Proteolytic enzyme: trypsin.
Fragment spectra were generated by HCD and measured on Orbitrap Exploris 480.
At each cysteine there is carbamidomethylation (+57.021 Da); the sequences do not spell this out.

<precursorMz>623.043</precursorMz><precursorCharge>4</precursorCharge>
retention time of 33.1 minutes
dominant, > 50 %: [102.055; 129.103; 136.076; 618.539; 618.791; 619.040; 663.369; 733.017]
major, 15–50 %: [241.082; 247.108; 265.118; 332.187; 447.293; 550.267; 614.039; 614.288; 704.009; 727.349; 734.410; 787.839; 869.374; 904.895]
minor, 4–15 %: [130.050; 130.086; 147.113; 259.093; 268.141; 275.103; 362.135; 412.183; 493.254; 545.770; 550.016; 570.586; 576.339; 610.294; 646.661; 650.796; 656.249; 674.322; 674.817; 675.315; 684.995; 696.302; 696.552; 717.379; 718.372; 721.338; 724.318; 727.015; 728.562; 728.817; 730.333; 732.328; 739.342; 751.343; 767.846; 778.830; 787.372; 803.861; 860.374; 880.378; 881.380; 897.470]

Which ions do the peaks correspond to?
a1 = 102.06, y1-H2O = 129.10, y1-NH3 = 130.09, imm. Y = 136.08, y1 = 147.11, a2 = 265.12, b2-H2O = 275.10, y6++ = 332.19, b3-H2O = 362.14, y4 = 447.29, y21++++ = 550.02, y10++ = 550.27, y5 = 576.34, precursor-H2O++++ = 618.54, precursor-NH3++++ = 618.79, precursor-NH3++++ 13C = 619.04, y18+++ = 646.66, y6 = 663.37, y19+++ = 685.00, y20+++ = 704.01, y7-NH3 = 717.38, b14-H2O++ = 730.33, y21+++ = 733.02, y7 = 734.41, b14++ = 739.34, y22+++ = 787.37, b15-H2O++ = 787.84, b16-H2O++ = 869.37, y8 = 897.47, b17-H2O++ = 904.90

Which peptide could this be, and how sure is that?
EYSGDASHKSKEASDYASETAKK (prob. 99%)